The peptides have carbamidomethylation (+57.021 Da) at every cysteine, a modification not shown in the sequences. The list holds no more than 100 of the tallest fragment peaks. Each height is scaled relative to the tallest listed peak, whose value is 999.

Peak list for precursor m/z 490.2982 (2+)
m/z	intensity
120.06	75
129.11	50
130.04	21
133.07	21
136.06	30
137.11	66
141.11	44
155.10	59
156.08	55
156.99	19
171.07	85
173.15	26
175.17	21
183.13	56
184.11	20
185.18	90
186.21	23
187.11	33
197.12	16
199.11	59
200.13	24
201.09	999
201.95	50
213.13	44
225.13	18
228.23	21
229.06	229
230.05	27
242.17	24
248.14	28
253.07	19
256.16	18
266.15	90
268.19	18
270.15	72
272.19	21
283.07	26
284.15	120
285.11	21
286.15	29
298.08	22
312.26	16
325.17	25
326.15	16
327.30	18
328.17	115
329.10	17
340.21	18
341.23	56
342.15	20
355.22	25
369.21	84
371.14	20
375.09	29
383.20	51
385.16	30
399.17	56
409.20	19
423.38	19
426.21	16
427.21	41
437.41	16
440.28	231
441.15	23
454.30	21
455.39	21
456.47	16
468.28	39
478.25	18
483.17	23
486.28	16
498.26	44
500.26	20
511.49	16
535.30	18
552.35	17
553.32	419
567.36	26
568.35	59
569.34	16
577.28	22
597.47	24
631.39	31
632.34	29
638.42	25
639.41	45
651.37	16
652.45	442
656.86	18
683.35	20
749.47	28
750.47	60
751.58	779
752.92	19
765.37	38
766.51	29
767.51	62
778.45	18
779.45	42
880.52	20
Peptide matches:
- DIVVLGVEK[+8.0142] | 0.99
Mods: a heavy SILAC label on K9 | Monoisotopic mass: 978.5841 Da | Mass error: -2.3 ppm | Intensity explained: 59% | Bonds covered: 7 of 8 | From protein: Proteasome subunit alpha type-7 (PSMA7, O14818) | Location: 39-47 | Observed mass: 978.582 Da
What each peak is: 137.11 y1-H2O | 155.10 y1 | 201.09 a2 | 229.06 b2 | 266.15 y2-H2O | 284.15 y2 | 328.17 b3 | 383.20 y3 | 427.21 b4 | 440.28 y4 | 441.15 y4 iso1 | 553.32 y5 | 597.47 b6 | 652.45 y6 | 751.58 y7

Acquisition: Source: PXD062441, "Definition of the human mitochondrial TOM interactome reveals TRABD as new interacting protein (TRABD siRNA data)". The biological material was derived from Homo sapiens. Experimental condition: strain: HEK293 Flp-In T-REx; material: whole cell lysate; medium: SILAC DMEM high glucose with 10% dialyzed FBS; time: 72 h after siRNA transfection; silac mix: TRABD siRNA versus non-targeting siRNA. Proteolytic enzyme: trypsin. For these measurements the instrument was Orbitrap Ascend and fragmentation was done by HCD. MS2 resolution: low (0.5 m/z tolerance).